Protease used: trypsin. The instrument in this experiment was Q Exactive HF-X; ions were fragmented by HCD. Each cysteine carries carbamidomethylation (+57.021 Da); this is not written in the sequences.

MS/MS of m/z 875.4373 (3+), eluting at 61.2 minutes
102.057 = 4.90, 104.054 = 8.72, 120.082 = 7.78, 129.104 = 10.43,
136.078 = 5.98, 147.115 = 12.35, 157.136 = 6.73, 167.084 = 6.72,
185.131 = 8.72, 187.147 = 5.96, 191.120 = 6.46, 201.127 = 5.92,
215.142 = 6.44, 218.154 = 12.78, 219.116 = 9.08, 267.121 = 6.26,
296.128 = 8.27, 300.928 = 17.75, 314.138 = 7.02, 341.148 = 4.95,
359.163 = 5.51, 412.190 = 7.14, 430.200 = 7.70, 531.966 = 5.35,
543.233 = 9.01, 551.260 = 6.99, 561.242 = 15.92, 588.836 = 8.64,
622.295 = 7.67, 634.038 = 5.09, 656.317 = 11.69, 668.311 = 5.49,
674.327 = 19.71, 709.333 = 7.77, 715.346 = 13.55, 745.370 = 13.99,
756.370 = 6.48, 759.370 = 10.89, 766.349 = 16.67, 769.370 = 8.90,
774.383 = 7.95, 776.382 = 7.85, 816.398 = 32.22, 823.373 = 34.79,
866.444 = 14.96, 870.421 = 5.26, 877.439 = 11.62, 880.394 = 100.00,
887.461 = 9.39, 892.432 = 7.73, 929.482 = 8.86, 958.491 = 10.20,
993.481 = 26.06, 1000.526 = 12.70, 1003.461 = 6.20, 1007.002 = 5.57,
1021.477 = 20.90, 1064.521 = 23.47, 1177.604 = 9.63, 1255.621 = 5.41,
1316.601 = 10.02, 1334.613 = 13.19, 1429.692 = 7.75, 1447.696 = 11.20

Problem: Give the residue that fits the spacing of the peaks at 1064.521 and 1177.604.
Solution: It works out to 113.083, which fits leucine or isoleucine (L/I) (residue mass 113.084).

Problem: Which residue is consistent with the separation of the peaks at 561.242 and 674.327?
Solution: A difference of 113.085 is observed; it matches leucine or isoleucine (L/I), residue mass 113.084.

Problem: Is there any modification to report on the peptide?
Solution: Yes. On the peptide: oxidation on M23.

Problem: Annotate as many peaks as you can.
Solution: [(102.057, "immonium E"), (104.054, "immonium M"), (120.082, "immonium F"), (129.104, "y1-H2O+"), (147.115, "y1+"), (157.136, "internal-IA-CO"), (185.131, "internal-IA"), (187.147, "internal-TI-CO"), (191.120, "internal-AF-CO"), (201.127, "y2-NH3+"), (215.142, "internal-TI"), (218.154, "y2+"), (219.116, "internal-AF"), (296.128, "internal-PDT-H2O"), (314.138, "internal-PDT"), (341.148, "b4-H2O+"), (359.163, "b4+"), (412.190, "y9++"), (430.200, "b5+"), (543.233, "b6-H2O+"), (551.260, "y5+"), (561.242, "b6+"), (622.295, "y6+"), (656.317, "b7-H2O+"), (674.327, "b7+"), (709.333, "y7+"), (745.370, "y16-NH3++"), (759.370, "y9-CH4SO+"), (766.349, "y8+"), (816.398, "y10-CH4SO+"), (823.373, "y9+"), (880.394, "y10+"), (892.432, "b9+"), (929.482, "y11-CH4SO+"), (993.481, "y11+"), (1000.526, "y12-CH4SO+"), (1003.461, "b10-H2O+"), (1021.477, "b10+"), (1064.521, "y12+"), (1177.604, "y13+"), (1316.601, "b13-H2O+"), (1334.613, "b13+"), (1429.692, "b14-H2O+"), (1447.696, "b14+")]

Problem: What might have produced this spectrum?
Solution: AGTEAMIAFEPDTIIALGGGSAM[Oxidation]DAAK
Match confidence: near certain, 99%

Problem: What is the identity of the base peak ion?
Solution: The peak at m/z 880.394 is y10+: the last 10 residues (GGGSAMDAAK), charge 1+.